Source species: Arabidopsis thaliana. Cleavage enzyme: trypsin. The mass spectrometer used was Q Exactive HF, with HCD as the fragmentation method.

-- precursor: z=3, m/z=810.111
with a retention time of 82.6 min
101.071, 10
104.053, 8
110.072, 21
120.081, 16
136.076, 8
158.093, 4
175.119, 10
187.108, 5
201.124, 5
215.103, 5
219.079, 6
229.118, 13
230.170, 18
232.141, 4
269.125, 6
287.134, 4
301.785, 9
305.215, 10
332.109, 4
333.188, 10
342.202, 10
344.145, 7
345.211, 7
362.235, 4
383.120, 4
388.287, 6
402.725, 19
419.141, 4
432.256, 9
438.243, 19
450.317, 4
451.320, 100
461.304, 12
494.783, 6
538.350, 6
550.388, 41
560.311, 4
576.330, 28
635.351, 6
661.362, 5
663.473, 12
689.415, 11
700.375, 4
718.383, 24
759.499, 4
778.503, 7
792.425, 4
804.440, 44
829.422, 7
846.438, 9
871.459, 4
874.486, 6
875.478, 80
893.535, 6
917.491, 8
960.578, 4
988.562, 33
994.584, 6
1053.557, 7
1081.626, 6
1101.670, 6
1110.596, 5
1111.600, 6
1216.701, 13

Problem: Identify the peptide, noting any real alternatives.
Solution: [+304.2071]-GVDLDALLDMSTDDLVK[+304.2071] 99%

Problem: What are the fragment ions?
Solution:
immonium M: 104.053
VD-CO internal: 187.108
DL-CO internal: 201.124
VD internal: 215.103
MS internal: 219.079
DL internal: 229.118
whole tag: 305.215
TDD internal: 332.109
LLD internal: 342.202
DLD internal: 344.145
b1: 362.235
STDD internal: 419.141
y1: 451.320
b2: 461.304
y2: 550.388
b3: 576.330
y3: 663.473
b4: 689.415
y4: 778.503
b5: 804.440
b6: 875.478
b7: 988.562

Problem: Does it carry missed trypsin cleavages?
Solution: Missed cleavages: none.

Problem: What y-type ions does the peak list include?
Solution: y1, y2, y3 and y4.